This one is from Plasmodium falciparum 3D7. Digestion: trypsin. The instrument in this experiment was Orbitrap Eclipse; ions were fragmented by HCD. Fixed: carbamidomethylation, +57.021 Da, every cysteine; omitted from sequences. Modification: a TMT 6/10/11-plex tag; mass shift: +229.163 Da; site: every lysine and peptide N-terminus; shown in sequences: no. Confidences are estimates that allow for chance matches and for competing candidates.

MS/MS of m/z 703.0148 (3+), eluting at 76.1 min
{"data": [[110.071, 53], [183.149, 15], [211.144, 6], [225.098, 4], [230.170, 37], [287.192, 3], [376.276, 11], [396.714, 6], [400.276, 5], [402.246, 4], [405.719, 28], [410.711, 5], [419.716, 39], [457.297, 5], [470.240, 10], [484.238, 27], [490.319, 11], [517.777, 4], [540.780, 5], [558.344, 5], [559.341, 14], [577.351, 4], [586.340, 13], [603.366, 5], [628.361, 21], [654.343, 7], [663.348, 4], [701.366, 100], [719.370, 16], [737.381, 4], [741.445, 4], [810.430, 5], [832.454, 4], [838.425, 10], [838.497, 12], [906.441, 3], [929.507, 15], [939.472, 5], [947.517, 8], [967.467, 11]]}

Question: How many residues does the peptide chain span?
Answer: 14 residues long.

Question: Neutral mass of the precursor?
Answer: 2106.023 Da, which is the difference m/z − 1.00728 multiplied by 3.

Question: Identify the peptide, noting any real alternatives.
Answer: GLGEDHELPLCS(+79.97)NK
P(correct): 0.99
Competing matches: none

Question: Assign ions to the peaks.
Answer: 376.276 is y1, 490.319 is y2, 287.192 is b1, 400.276 is b2, 457.297 is b3, 586.340 is b4, 701.366 is b5, 838.425 is b6, 419.716 is b6^2, 967.467 is b7, 484.238 is b7^2, 540.780 is b8^2, 559.341 is y3-98, 719.370 is y4-98, 832.454 is y5-98, 929.507 is y6-98, 410.711 is b6-18^2, 558.344 is a4, 810.430 is a6, 939.472 is a7, 183.149 is internal LP-28, 211.144 is internal LP, 110.071 is Imm-H, 230.170 is whole tag

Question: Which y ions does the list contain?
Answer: y1 and y2.

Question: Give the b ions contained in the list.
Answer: b1, b2, b3, b4, b5, b6, b7 and b8.

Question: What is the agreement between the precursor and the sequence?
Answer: A theoretical m/z of 703.0147 puts the error at +0.2 ppm.

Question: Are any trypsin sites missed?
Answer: No site was missed.